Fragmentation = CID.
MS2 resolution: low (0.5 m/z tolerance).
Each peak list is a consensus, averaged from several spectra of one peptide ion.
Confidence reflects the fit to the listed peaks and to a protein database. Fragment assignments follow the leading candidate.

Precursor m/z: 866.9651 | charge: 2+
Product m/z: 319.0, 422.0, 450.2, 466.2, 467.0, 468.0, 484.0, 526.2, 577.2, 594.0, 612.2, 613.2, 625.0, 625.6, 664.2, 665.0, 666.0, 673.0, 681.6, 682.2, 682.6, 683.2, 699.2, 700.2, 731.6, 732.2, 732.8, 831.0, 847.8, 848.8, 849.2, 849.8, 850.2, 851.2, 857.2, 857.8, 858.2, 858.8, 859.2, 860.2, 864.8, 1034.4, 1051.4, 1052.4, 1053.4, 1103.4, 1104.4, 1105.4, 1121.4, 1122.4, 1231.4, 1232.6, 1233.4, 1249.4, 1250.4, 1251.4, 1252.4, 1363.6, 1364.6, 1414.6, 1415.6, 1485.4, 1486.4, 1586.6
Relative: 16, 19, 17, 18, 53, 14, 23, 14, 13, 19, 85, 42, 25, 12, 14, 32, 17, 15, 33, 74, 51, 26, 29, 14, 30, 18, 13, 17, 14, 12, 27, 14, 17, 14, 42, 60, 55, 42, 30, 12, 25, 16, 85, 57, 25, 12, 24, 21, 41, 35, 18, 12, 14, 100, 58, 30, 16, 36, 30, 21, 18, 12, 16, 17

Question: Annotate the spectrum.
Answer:
m/z 1249.4: y13
m/z 612.2: y6
m/z 1051.4: y11
m/z 682.2: b7
m/z 857.8: precursor-H2O++
m/z 1250.4: y13 iso1
m/z 1052.4: y11 iso1
m/z 467.0: b5-NH3
m/z 682.6: y14++
m/z 613.2: y6 iso1
m/z 1121.4: b12
m/z 1363.6: y14
m/z 1122.4: b12 iso1
m/z 1364.6: y14 iso1
m/z 699.2: y7
m/z 1104.4: b12-NH3
m/z 484.0: b5
m/z 1414.6: b15
m/z 1105.4: b12-NH3 iso1
m/z 466.2: b5-H2O
m/z 1415.6: b15 iso1
m/z 1586.6: b17
m/z 319.0: y3
m/z 1034.4: b11
m/z 700.2: y7 iso1
m/z 526.2: y11++
m/z 664.2: b7-H2O
m/z 468.0: b5-NH3 iso1
m/z 577.2: y12++
m/z 1103.4: b12-H2O

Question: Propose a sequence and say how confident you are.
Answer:
1. GNVVNPTPSPASPPVATK 99%